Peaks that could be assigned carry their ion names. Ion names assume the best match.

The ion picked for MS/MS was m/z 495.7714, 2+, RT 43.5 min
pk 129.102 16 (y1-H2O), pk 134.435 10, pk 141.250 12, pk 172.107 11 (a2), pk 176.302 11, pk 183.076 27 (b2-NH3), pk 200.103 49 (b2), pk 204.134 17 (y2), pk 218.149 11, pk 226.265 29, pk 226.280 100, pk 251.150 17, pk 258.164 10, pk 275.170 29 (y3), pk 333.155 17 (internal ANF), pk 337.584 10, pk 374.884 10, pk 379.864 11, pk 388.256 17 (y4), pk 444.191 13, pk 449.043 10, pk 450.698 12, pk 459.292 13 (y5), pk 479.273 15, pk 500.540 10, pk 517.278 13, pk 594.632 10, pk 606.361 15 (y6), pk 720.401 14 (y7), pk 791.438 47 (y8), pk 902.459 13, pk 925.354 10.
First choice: AQANFALAGK
ID confidence: confident
Chemical formula: C44H71N13O13
Monoisotopic mass: 989.5294 Da
Precursor mass error: -1.2 ppm
Intensity explained: 45%
Protein: Uncharacterized protein (CHLRE_07g333150v5, A0A2K3DK07)
Protein positions: 42-51
Taxon: Chlamydomonas reinhardtii

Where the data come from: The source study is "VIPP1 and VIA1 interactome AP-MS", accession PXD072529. Organisms in this study: Synechocystis sp. PCC 6803 and Chlamydomonas reinhardtii. Sample details: extract: co-immunoprecipitation eluate, in-gel trypsin digest. The proteins had been digested by trypsin. Fragmentation technique: HCD.